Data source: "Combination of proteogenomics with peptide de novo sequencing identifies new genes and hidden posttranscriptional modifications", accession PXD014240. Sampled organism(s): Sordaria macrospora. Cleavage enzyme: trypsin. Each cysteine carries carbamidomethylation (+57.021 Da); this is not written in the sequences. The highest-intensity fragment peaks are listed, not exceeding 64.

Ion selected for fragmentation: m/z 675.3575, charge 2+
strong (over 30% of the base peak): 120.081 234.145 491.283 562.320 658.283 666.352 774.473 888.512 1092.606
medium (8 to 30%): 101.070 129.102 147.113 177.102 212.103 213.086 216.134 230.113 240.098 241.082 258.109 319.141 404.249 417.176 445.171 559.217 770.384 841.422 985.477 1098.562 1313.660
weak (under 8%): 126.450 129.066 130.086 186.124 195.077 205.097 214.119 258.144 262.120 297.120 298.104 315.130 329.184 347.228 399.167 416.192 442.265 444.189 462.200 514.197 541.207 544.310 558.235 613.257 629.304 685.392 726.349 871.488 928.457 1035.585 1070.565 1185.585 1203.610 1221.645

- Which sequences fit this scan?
  QEGFNVLASGLSK
Assignment confidence: 0.99

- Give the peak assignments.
  a1 at 101.070 | immonium F at 120.081 | y1-H2O at 129.102 | y1-NH3 at 130.086 | y1 at 147.113 | internal GF-CO at 177.102 | internal NV-CO at 186.124 | internal GF at 205.097 | internal NV at 214.119 | y2-H2O at 216.134 | a2 at 230.113 | y2 at 234.145 | b2-H2O at 240.098 | b2-NH3 at 241.082 | b2 at 258.109 | internal SGL at 258.144 | internal FN at 262.120 | b3-H2O at 297.120 | b3-NH3 at 298.104 | b3 at 315.130 | internal GFN at 319.141 | internal LASG at 329.184 | y3 at 347.228 | y4 at 404.249 | b4-H2O at 444.189 | b4-NH3 at 445.171 | b4 at 462.200 | y5 at 491.283 | y6-H2O at 544.310 | b5-H2O at 558.235 | b5-NH3 at 559.217 | y6 at 562.320 | b6-NH3 at 658.283 | p-H2O^2 at 666.352 | b7-H2O at 770.384 | y8 at 774.473 | b8-H2O at 841.422 | y9-NH3 at 871.488 | y9 at 888.512 | b9-H2O at 928.457 | b10-H2O at 985.477 | y10 at 1035.585 | y11 at 1092.606 | b11-H2O at 1098.562 | b12-H2O at 1185.585 | b12 at 1203.610 | y12 at 1221.645

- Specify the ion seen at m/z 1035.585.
  The peak at m/z 1035.585 is the ion y10, which here means the last 10 residues (FNVLASGLSK), charge 1+.

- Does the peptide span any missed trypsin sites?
  No, none.

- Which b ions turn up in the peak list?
  b2, b3, b4 and b12.

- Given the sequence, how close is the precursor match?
  Calculation gives m/z 675.3566, hence an error of +1.3 ppm.